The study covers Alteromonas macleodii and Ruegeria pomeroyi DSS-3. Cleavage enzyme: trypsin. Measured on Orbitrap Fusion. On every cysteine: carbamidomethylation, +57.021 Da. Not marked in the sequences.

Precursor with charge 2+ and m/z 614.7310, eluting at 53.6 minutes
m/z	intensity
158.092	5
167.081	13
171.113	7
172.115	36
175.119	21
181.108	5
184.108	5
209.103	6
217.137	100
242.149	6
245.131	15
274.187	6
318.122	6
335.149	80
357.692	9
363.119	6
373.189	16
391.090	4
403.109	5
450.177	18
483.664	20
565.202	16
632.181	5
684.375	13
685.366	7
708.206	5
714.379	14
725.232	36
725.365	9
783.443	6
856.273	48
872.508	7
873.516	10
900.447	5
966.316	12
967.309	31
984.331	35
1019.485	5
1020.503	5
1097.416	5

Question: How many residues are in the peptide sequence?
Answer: 9 residues in total.

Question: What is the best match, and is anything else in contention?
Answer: MIQMCDDCR [0.99]

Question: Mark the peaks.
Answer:
158.092 y1-NH3
175.119 y1
217.137 a2
242.149 int. IQ
245.131 b2
318.122 y2-NH3
335.149 y2
363.119 y5++
373.189 b3
391.090 int. CDD
450.177 y3
483.664 y7-H2O++
565.202 y4
708.206 y5-NH3
725.232 y5
856.273 y6
966.316 y7-H2O
967.309 y7-NH3
984.331 y7
1097.416 y8